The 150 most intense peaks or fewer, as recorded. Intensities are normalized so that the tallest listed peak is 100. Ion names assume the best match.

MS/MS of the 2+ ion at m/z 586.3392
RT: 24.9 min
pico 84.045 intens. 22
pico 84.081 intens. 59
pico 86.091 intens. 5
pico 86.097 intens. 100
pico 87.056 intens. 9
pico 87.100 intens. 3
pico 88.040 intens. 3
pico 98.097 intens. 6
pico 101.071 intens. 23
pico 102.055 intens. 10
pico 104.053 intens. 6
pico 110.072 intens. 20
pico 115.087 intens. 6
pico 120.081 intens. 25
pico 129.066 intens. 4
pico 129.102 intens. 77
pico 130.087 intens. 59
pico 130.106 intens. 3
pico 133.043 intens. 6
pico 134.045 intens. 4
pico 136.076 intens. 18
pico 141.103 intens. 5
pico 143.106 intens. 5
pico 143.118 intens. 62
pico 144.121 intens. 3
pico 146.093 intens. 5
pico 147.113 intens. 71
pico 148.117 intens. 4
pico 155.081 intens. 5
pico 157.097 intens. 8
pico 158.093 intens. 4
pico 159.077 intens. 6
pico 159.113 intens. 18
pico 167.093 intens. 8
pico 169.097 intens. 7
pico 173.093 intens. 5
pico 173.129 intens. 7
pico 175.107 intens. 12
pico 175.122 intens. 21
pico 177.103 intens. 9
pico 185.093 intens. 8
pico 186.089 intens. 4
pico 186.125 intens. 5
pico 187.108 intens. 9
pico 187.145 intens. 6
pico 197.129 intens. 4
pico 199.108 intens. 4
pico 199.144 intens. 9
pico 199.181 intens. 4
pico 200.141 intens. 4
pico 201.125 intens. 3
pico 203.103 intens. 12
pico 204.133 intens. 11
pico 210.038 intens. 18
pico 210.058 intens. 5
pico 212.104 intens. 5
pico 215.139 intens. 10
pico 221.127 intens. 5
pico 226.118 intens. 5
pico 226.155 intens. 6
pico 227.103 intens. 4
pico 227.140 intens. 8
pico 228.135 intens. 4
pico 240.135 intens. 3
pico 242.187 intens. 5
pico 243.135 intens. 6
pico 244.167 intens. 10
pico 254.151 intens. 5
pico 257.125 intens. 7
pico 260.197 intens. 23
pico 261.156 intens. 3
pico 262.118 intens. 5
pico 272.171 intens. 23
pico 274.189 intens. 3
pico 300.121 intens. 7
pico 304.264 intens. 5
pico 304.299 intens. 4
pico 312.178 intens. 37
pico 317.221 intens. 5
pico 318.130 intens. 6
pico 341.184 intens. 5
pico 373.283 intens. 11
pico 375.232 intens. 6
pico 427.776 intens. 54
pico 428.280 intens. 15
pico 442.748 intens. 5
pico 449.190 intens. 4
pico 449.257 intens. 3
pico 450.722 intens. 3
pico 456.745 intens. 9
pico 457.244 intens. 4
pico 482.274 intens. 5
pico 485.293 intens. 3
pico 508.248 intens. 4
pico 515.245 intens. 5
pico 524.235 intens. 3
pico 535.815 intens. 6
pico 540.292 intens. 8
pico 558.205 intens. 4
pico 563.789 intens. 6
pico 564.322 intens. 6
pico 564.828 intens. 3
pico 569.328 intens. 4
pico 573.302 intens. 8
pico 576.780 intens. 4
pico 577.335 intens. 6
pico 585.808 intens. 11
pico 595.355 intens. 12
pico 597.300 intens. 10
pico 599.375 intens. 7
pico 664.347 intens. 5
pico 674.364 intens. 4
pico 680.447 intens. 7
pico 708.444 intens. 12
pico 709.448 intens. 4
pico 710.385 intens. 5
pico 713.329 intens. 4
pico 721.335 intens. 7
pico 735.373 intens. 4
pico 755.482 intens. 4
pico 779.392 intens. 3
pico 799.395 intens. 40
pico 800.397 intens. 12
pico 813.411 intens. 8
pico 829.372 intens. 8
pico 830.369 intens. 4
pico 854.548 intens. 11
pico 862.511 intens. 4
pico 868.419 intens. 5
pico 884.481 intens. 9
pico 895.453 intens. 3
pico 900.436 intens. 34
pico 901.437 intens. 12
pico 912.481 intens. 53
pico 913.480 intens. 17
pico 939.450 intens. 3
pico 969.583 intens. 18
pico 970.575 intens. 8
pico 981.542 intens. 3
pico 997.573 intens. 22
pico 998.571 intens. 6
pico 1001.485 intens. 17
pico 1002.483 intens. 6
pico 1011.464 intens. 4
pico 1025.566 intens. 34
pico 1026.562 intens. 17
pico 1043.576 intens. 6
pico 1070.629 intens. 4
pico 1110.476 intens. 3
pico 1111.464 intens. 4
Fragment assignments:
y1: 147.113
y2: 260.197
y3: 373.283
y5: 599.375
y6: 755.482
y7: 854.548
y7++: 427.776
y8: 969.583
y8++: 485.293
y9: 1070.629
y9++: 535.815
b2: 203.103
b3: 318.130
b5: 573.302
b7: 799.395
b8: 912.481
b8++: 456.745
b9: 1025.566
y1-H2O: 129.102
y1-NH3: 130.087
y2-H2O: 242.187
b2-H2O: 185.093
b3-H2O: 300.121
b8-NH3: 895.453
a2: 175.107
a8: 884.481
a9: 997.573
precursor-H2O++: 577.335
internal VRPE: 482.274
Imm-E-H2O: 84.045
Imm-K-NH3: 84.081
Imm-L/I: 86.097
Imm-D: 88.040
Imm-E: 102.055
Imm-L/I iso1: 87.100
y1-H2O iso1: 130.106
y1 iso1: 148.117
y7++ iso1: 428.280
b8++ iso1: 457.244
b7 iso1: 800.397
b8 iso1: 913.480
a9 iso1: 998.571
b9 iso1: 1026.562
ID: TTDVRPELLK - 0.99
Modifications: none; Molecular formula: C51H90N14O17; Error: +2.6 ppm; Matched intensity: 50%; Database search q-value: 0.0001

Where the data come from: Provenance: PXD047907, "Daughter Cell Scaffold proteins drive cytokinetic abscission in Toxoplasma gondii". The sample was sourced from Toxoplasma gondii GT1. Experimental condition: material: tachyzoites. The enzyme used for digestion was trypsin. MS instrument: Q Exactive.